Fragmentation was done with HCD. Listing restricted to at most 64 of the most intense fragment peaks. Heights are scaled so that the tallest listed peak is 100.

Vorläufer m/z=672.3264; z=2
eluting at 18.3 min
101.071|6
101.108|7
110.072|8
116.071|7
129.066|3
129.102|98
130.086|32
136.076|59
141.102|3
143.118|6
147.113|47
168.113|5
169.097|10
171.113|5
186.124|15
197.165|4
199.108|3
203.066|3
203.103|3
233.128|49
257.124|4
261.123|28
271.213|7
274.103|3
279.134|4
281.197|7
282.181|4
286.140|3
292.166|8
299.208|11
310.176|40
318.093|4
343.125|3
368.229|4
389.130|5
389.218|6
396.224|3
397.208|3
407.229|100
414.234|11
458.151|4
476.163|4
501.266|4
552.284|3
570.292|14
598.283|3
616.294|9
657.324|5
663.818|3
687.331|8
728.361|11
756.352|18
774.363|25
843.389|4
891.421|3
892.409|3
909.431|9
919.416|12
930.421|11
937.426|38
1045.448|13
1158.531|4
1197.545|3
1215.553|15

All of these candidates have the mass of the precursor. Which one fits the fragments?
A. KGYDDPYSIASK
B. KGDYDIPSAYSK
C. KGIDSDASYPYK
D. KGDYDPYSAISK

C fits best. Match counts for b and y ions: 5 for A, 6 for B, 20 for C and 5 for D.

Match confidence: very high, 99%
Marked peaks: y3 at 407.229, y1-H2O at 129.102, imm Y at 136.076, int(YP-CO) at 233.128, y1 at 147.113, y2 at 310.176, b9 at 937.426, y1-NH3 at 130.086, int(YP) at 261.123, b8 at 774.363, b8-H2O at 756.352, y11 at 1215.553, b2 at 186.124, y4 at 570.292, y9 at 1045.448, b9-H2O at 919.416, y8 at 930.421, y6 at 728.361, b4 at 414.234, b3 at 299.208, b2-NH3 at 169.097, b6 at 616.294, a9 at 909.431, b7 at 687.331, y2-H2O at 292.166, b3-H2O at 281.197, a3 at 271.213, a1 at 101.108, y3-H2O at 389.218, int(GI-CO) at 143.118, y5 at 657.324, int(GI) at 171.113, b2-H2O at 168.113, int(DSDA) at 389.130, y7 at 843.389, int(DSD) at 318.093, y10 at 1158.531, b3-NH3 at 282.181, b5 at 501.266, b11 at 1197.545, int(SDA) at 274.103, b4-NH3 at 397.208, precursor-NH3(2+) at 663.818, y4-H2O at 552.284, int(GID) at 286.140, b4-H2O at 396.224, int(DS) at 203.066, b6-H2O at 598.283